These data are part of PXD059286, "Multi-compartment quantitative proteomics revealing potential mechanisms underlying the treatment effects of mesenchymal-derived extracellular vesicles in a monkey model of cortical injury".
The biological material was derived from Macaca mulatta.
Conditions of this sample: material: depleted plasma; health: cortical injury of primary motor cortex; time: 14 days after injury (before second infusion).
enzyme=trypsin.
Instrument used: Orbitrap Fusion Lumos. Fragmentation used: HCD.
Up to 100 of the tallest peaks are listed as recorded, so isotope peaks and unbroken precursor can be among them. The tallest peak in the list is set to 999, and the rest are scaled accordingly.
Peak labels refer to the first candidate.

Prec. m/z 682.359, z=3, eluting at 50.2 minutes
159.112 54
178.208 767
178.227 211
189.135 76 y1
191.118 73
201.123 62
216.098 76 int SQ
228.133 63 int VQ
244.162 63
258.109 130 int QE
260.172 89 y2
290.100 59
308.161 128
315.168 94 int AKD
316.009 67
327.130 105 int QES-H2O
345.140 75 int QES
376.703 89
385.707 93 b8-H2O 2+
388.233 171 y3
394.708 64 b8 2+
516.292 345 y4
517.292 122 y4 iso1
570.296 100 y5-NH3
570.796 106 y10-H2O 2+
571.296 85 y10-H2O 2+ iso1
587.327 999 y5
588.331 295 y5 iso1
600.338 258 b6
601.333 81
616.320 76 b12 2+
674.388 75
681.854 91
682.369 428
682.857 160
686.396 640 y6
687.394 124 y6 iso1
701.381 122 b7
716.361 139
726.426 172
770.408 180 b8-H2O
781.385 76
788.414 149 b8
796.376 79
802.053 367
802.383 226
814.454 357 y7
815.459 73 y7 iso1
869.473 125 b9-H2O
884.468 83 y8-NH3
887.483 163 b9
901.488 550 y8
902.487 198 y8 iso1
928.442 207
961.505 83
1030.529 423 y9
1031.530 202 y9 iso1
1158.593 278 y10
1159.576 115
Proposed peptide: TAKDALTSVQESQVAQQAR(+14.02) 0.90
Mods: methylation on R19; Molecular formula: C84H145N27O32; Explained intensity: 65%; Bond coverage: 13 of 18; Residues whose order the peaks leave open: T1-L6